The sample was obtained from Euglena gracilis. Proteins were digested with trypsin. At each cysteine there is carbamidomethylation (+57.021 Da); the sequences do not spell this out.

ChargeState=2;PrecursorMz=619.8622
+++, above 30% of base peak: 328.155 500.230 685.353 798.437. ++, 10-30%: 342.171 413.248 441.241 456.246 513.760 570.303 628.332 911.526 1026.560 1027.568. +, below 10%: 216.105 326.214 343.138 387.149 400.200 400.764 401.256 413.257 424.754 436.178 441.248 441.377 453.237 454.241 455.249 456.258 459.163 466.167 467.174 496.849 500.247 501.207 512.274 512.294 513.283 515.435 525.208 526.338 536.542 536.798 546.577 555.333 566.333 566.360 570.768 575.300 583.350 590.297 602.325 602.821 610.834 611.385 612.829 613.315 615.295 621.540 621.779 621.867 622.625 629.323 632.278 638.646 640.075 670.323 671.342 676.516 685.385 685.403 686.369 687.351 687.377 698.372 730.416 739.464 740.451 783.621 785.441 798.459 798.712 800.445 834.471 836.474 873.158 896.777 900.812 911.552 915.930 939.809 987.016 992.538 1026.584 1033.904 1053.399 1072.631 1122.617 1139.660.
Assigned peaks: 500.247 y4 | 628.332 y5 +K | 685.385 y6 +G | 798.459 y7 +L | 911.552 y8 +I | 456.258 y8(2+) | 1026.560 y9 +D | 1139.660 y10 +L | 611.385 b6 | 739.464 b7 +K | 1122.617 y10-17
Likeliest peptide: VLDILGKPNNR - fairly high
PTMs: none
Matched intensity: 8%
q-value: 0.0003
Protein: Pyruvate dehydrogenase [NADP(+)], mitochondrial (PNO, Q94IN5)
Residues: 1513-1523
Measured neutral mass: 1237.710 Da